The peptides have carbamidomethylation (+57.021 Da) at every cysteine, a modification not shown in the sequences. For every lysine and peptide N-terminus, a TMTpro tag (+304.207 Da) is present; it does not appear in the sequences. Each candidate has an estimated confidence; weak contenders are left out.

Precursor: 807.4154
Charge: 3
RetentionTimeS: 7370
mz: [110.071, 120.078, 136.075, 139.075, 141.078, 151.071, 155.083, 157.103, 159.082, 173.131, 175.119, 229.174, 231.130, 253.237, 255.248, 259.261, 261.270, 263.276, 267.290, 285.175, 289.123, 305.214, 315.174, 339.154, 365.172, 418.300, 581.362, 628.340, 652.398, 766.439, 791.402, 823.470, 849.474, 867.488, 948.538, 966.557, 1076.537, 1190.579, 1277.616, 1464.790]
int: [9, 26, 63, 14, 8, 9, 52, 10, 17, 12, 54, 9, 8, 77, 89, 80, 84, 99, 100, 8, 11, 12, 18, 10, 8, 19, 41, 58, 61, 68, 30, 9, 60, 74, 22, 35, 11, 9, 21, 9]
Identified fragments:
136.075 imm Y
155.083 PG internal
175.119 y1
305.214 intact tag
418.300 b1
581.362 b2
628.340 y6
652.398 b3
766.439 b4
791.402 y7
849.474 b5-H2O
867.488 b5
948.538 b6-H2O
966.557 b6
1076.537 y10-CH4SO
1190.579 y12-CH4SO
1277.616 y13-CH4SO
1464.790 b12-H2O
Rank 1: LYANTVLSGGTTM(ox)YPGIADR (90%)
Molecular formula: C100[13C]7H171N25[15N]2O34S
Share of listed intensity explained: 49%
Bonds covered: 9 of 19
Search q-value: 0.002
Measured neutral mass: 2419.224 Da

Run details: The sample comes from Cricetulus griseus. Conditions of this sample: run type: fraction series; strain: CHO-K1 GS; material: cells; extract: tryptic peptides, high pH reversed-phase fraction; fraction: fraction 3. Proteolytic enzyme: trypsin. The experiment used timsTOF Pro as its mass spectrometer.